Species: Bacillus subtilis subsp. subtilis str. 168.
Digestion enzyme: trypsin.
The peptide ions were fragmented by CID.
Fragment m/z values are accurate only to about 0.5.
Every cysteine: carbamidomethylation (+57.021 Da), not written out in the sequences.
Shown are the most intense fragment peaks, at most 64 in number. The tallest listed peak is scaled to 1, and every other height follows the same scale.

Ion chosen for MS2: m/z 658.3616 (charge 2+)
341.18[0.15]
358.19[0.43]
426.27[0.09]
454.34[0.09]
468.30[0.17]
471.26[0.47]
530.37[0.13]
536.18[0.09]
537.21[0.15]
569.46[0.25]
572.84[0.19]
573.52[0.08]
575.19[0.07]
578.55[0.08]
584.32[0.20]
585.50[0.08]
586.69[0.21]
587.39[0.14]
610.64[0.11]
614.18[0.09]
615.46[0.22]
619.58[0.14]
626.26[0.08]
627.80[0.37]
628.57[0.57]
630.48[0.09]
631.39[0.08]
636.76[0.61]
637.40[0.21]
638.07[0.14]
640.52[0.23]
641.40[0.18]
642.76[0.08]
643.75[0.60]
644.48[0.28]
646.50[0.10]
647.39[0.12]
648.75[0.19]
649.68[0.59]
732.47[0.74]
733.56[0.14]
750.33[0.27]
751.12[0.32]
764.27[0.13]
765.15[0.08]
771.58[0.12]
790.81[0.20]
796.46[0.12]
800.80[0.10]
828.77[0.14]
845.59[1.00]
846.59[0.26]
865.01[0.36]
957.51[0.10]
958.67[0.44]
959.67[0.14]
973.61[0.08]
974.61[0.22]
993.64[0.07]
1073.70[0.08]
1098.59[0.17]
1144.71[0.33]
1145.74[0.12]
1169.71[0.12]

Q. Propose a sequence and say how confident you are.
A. (+43.01)-QWILYTHIAK, probability 0.85

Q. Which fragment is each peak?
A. {"845.59": "y7", "732.47": "y6", "649.68": "p-H2O²⁺", "471.26": "b3", "958.67": "y8", "358.19": "b2", "1144.71": "y9", "846.59": "y7 M+1", "569.46": "y5", "584.32": "b4", "572.84": "y9²⁺", "1098.59": "b8", "468.30": "y4", "341.18": "b2-NH3", "959.67": "y8 M+1", "733.56": "y6 M+1", "1145.74": "y9 M+1", "1169.71": "b9", "957.51": "a7", "454.34": "b3-NH3", "585.50": "b4 M+1"}

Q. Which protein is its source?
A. Uncharacterized protein YusU (yusU, O32187), residues 48 to 57.

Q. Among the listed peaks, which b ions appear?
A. b2, b3, b4, b8 and b9.

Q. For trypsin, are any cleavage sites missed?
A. No, none.

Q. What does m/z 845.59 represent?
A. m/z 845.59: y7, the last 7 residues (LYTHIAK), charge 1+.